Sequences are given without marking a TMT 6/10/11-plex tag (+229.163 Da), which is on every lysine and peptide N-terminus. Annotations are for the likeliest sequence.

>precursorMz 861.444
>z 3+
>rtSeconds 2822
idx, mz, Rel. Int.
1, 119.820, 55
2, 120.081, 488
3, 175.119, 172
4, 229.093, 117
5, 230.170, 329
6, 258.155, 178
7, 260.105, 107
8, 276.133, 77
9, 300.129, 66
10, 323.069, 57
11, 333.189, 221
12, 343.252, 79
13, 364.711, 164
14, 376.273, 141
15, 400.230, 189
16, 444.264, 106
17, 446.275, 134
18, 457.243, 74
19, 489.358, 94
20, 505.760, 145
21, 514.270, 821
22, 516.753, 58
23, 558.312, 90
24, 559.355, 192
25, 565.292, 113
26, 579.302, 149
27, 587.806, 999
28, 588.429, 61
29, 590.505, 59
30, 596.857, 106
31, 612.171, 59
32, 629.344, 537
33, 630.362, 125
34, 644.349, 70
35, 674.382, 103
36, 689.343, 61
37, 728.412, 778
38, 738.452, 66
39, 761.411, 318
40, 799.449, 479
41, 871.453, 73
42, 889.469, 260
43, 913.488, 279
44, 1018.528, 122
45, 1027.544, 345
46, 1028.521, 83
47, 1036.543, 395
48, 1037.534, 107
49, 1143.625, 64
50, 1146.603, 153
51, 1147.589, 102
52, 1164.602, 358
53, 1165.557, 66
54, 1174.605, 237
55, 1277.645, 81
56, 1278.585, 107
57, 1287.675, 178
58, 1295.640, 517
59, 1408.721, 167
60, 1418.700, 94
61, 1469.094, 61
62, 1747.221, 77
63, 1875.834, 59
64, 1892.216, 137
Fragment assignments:
mz,ion
175.119,y(1)
333.189,y(3)
446.275,y(4)
559.355,y(5)
674.382,y(6)
761.411,y(7)
889.469,y(8)
1036.543,y(9)
1164.602,y(10)
1295.640,y(11)
1408.721,y(12)
444.264,b(2)
558.312,b(4)
629.344,b(5)
728.412,b(6)
799.449,b(7)
913.488,b(8)
1027.544,b(9)
1174.605,b(10)
1287.675,b(11)
258.155,y(2)-H2O
871.453,y(8)-H2O
1018.528,y(9)-H2O
1146.603,y(10)-H2O
1147.589,y(10)-NH3
1277.645,y(11)-H2O
229.093,internal-NN
260.105,internal-MQ
276.133,internal-QF
300.129,internal-ANN
120.081,imm. F
230.170,intact tag
Peptide call: VDGGAVANNFLMQFQSDILGTR
How sure: 0.90
Mods: only the fixed ones; Monoisotopic mass: 2581.3162 Da; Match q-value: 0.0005; Observed mass: 2581.310 Da; Order not shown by the fragments: V1-D2, G20-T21

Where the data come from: A single TMT-labelled proteomics run of an Erwinia sample, apparently testing acquisition settings (Top10 HCD, isolation width 2, stepped collision energy 45, 60 min gradient). Enzyme: trypsin. Fragmentation method: HCD.